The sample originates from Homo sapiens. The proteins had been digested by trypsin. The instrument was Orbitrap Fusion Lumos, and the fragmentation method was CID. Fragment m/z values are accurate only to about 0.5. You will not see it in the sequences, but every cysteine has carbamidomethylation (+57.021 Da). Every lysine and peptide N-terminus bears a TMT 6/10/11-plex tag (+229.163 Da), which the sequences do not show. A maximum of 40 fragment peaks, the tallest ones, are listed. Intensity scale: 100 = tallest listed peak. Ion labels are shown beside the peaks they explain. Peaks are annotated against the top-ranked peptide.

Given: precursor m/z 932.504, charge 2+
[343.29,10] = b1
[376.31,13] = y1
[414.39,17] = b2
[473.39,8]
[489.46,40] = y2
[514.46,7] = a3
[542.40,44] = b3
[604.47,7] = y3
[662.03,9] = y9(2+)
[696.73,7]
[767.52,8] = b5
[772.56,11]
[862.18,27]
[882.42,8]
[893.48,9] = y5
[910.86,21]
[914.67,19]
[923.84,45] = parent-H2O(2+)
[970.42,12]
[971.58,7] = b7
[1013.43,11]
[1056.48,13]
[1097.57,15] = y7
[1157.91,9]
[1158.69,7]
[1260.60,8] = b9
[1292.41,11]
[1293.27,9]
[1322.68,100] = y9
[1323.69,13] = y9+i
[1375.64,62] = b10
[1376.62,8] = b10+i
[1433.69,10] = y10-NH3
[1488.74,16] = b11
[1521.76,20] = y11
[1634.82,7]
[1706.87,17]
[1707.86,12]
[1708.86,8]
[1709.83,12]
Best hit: LAQPQGFCEDIK (0.99)
Mods: only the fixed ones | Monoisotopic mass: 1862.9966 Da | Share of listed intensity explained: 67% | Backbone bonds with an ion: 8 of 11 | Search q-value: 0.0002 | Protein match: Junctional cadherin 5-associated protein (JCAD, Q9P266) | Protein positions: 436-447 | Taxon: Homo sapiens | Observed mass: 1862.993 Da | Order not shown by the fragments: P4-Q5, G6-F7, C8-E9